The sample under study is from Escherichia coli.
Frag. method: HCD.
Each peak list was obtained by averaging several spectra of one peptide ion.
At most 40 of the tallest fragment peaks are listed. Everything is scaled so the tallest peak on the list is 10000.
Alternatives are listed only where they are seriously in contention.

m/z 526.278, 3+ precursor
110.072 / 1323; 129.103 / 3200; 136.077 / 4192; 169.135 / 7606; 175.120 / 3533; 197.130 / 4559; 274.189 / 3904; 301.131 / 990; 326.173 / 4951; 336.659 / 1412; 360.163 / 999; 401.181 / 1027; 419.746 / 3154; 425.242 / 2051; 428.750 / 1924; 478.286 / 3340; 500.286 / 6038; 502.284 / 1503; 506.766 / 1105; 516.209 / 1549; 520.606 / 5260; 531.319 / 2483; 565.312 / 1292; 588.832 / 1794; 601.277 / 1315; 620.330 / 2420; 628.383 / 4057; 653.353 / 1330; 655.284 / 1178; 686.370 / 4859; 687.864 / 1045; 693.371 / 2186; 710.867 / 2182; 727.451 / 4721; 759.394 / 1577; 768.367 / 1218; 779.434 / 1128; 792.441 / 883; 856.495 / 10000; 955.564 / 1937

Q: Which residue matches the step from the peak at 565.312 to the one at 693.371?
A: Gap of 128.059 observed, consistent with residue mass 128.059 for glutamine (Q).

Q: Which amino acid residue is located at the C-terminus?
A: R, that is, arginine.

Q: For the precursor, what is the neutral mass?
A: The expression (m/z − 1.00728) × 3 evaluates to 1575.812 Da.

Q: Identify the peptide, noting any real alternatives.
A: RDEDRLVQLNYR (prob. 99%)

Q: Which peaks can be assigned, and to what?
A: precursor-NH3 3+ (520.606), Y immonium (136.077), y1 (175.120), y8 2+ (531.319), b10 2+ (620.330), y5 (693.371), y11 2+ (710.867), y9 2+ (588.832), b4 (516.209), b5 2+ (336.659), y10 2+ (653.353), y4 (565.312), b6-NH3 (768.367), b5-NH3 (655.284), b8 2+ (506.766), b3 (401.181), y6 (792.441)

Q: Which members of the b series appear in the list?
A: b3, b4, b5, b8 and b10.

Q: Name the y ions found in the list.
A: y1, y4, y5, y6, y8, y9, y10 and y11.

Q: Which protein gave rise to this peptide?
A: LPS-assembly protein LptD (lptD, P31554), residues 646 to 657.